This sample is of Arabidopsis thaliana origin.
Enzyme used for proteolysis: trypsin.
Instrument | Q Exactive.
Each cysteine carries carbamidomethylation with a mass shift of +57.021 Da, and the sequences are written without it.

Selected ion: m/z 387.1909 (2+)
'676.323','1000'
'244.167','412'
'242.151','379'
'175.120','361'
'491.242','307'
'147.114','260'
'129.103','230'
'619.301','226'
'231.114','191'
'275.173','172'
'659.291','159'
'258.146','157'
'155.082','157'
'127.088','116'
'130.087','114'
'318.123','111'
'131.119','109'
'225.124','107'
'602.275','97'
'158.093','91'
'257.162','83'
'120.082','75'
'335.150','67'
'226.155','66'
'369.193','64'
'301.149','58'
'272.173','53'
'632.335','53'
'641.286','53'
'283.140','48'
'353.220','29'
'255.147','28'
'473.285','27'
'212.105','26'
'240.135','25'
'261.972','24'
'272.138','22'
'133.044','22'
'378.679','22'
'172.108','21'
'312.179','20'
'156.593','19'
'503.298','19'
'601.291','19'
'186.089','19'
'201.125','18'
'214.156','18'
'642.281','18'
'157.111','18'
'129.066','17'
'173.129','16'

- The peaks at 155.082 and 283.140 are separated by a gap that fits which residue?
  The residue matching the gap of 128.058 is glutamine (Q), residue mass 128.059.

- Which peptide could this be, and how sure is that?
  PGQGVCR
ID confidence: near certain

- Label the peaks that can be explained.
  127.088  a2
133.044  imm C(cam)
155.082  b2
157.111  y1-H2O
158.093  y1-NH3
175.120  y1
186.089  internal GQ
255.147  a3
283.140  b3
318.123  y2-NH3
335.150  y2
378.679  precursor-NH3(2+)
491.242  y4
602.275  y5-NH3
619.301  y5
659.291  y6-NH3
676.323  y6